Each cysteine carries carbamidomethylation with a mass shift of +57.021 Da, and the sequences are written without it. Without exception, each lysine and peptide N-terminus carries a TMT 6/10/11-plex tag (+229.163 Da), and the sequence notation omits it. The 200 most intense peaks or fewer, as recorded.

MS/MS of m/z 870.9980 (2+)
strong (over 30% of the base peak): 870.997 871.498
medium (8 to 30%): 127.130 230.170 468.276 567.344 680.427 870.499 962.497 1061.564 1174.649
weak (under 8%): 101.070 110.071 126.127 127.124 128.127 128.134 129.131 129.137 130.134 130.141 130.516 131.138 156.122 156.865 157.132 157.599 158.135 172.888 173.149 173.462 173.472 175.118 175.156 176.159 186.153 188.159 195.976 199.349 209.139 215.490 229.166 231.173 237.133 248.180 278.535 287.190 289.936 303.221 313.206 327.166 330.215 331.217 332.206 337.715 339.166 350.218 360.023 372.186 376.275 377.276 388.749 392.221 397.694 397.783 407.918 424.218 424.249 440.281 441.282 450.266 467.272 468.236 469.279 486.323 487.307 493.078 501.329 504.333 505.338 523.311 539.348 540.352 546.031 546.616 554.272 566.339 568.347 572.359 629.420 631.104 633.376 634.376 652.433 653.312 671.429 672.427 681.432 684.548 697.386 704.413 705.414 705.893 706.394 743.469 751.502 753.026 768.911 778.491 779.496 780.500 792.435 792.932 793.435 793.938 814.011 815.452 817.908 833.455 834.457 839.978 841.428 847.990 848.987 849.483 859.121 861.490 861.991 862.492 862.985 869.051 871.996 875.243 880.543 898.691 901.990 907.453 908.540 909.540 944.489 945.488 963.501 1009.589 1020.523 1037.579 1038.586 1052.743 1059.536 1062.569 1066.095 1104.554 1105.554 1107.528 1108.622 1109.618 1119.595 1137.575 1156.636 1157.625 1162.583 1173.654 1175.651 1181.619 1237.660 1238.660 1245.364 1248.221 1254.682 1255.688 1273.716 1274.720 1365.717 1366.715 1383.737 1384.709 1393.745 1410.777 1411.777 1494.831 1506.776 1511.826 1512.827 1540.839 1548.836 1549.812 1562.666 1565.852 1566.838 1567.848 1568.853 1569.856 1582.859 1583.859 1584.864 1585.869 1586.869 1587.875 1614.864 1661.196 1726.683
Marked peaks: 376.275 -> y1; 504.333 -> y2; 633.376 -> y3; 704.413 -> y4; 833.455 -> y5; 962.497 -> y6; 1061.564 -> y7; 1174.649 -> y8; 1273.716 -> y9; 1410.777 -> y10; 705.893 -> y10^2+; 331.217 -> b1; 468.276 -> b2; 567.344 -> b3; 680.427 -> b4; 779.496 -> b5; 908.540 -> b6; 1037.579 -> b7; 1108.622 -> b8; 1237.660 -> b9; 1365.717 -> b10; 486.323 -> y2-18; 487.307 -> y2-17; 815.452 -> y5-18; 944.489 -> y6-18; 1156.636 -> y8-18; 1157.625 -> y8-17; 1393.745 -> y10-17; 450.266 -> b2-18; 303.221 -> a1; 440.281 -> a2; 539.348 -> a3; 652.433 -> a4; 751.502 -> a5; 880.543 -> a6; 1009.589 -> a7; 861.991 -> prec-18^2+; 870.997 -> prec^2+; 209.139 -> internal HV-28; 237.133 -> internal HV; 350.218 -> internal HVL; 101.070 -> imm(Q); 110.071 -> imm(H); 230.170 -> tag ion; 126.127 -> reporter ion; 127.124 -> reporter ion; 127.130 -> reporter ion; 128.127 -> reporter ion; 128.134 -> reporter ion; 129.131 -> reporter ion; 129.137 -> reporter ion; 130.134 -> reporter ion; 130.141 -> reporter ion; 131.138 -> reporter ion; 231.173 -> tag ion M+1; 377.276 -> y1 M+1; 441.282 -> a2 M+1; 469.279 -> b2 M+1; 505.338 -> y2 M+1; 540.352 -> a3 M+1; 568.347 -> b3 M+1; 634.376 -> y3 M+1; 681.432 -> b4 M+1; 705.414 -> y4 M+1; 706.394 -> y10^2+ M+1; 780.500 -> b5 M+1; 834.457 -> y5 M+1; 862.492 -> prec-18^2+ M+1; 871.498 -> prec^2+ M+1; 871.996 -> prec^2+ M+2; 909.540 -> b6 M+1; 945.488 -> y6-18 M+1; 963.501 -> y6 M+1; 1038.586 -> b7 M+1; 1062.569 -> y7 M+1; 1109.618 -> b8 M+1; 1175.651 -> y8 M+1; 1238.660 -> b9 M+1; 1274.720 -> y9 M+1; 1366.715 -> b10 M+1; 1411.777 -> y10 M+1
Candidate: THVLVEEAEQK
Chance of being right: 0.99
Next best: none
Modifications: only the fixed ones
Formula: C71[13C]8H131N17[15N]2O24
Calculated monoisotopic mass: 1739.9823 Da
Precursor mass error: -0.5 ppm
Matched intensity: 81%
Cleavages seen: 10 of 10
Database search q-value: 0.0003
Protein's organism: Chaetomium thermophilum
Neutral mass: 1739.981 Da

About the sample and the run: Species sampled: Thermochaetoides thermophila. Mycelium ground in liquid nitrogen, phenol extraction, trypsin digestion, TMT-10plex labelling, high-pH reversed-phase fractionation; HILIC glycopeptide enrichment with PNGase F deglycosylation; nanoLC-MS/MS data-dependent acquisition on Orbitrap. Recorded for this sample: strain: CGMCC 3.17990; material: mycelium; medium: CCM medium; time: 3 days growth; temperature: 30, 50 and 55 °C mixed in one TMT set; fraction: 7. The protease used was trypsin. Acquisition: HCD on Q Exactive Plus.